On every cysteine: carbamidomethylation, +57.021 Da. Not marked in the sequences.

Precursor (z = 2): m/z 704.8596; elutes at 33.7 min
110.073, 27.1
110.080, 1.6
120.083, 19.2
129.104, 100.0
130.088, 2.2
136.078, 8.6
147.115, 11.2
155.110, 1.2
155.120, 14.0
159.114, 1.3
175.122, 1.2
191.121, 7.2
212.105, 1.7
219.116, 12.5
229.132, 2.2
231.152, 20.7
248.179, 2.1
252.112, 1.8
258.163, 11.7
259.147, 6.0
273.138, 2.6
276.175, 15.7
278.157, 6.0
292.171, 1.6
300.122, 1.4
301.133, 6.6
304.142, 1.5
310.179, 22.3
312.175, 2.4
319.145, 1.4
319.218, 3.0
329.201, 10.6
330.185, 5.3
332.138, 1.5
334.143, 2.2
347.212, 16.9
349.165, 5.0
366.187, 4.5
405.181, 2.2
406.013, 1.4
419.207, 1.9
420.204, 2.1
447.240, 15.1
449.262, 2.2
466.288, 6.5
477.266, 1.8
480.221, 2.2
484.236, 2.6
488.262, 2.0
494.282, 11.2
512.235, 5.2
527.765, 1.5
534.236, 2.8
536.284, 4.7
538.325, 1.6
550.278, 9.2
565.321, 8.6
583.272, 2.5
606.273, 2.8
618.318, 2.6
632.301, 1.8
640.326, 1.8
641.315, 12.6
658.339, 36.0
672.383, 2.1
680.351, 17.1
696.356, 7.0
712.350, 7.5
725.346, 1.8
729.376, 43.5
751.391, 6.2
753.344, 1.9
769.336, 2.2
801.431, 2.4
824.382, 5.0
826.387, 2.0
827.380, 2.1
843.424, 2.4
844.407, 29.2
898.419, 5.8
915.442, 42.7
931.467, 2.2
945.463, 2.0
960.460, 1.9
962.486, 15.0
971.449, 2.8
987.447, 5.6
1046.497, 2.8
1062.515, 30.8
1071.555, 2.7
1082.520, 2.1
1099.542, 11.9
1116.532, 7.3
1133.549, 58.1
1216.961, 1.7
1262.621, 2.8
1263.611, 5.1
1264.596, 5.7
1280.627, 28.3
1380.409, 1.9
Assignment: KFAFADAPNHYK, confident, 99%
Modified residues: none
Molecular formula: C67H93N17O17
Precursor mass error: +7.9 ppm
Source protein: TBC1 domain family member 22A (TBC1D22A, Q8WUA7)
Residues: 505-516
Order not fixed by the main ion series: P8-N9
Assignments: 110.073: imm H, 120.083: imm F, 129.104: y(1)-H2O, 130.088: y(1)-NH3, 136.078: imm Y, 147.115: y(1), 191.121: int(FA-CO), 212.105: int(PN), 219.116: int(FA), 248.179: a(2), 252.112: int(NH), 258.163: b(2)-H2O, 259.147: b(2)-NH3, 273.138: int(HY-CO), 276.175: b(2), 292.171: y(2)-H2O, 301.133: int(HY), 310.179: y(2), 319.218: a(3), 329.201: b(3)-H2O, 330.185: b(3)-NH3, 334.143: int(FAD), 347.212: b(3), 349.165: int(PNH), 366.187: int(FAF), 405.181: int(AFAD), 420.204: int(APNH), 447.240: y(3), 466.288: a(4), 494.282: b(4), 512.235: int(PNHY), 550.278: b(10)²⁺, 565.321: b(5), 632.301: y(11)-NH3²⁺, 641.315: y(5)-NH3, 658.339: y(5), 680.351: b(6), 696.356: precursor-NH3²⁺, 712.350: y(6)-NH3, 729.376: y(6), 751.391: b(7), 826.387: y(7)-H2O, 827.380: y(7)-NH3, 844.407: y(7), 898.419: y(8)-NH3, 915.442: y(8), 945.463: b(9)-NH3, 962.486: b(9), 1062.515: y(9), 1071.555: a(10), 1082.520: b(10)-NH3, 1099.542: b(10), 1116.532: y(10)-NH3, 1133.549: y(10), 1262.621: b(11), 1280.627: y(11)

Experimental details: The specimen is from Homo sapiens. Tandem mass spectra were obtained by HCD.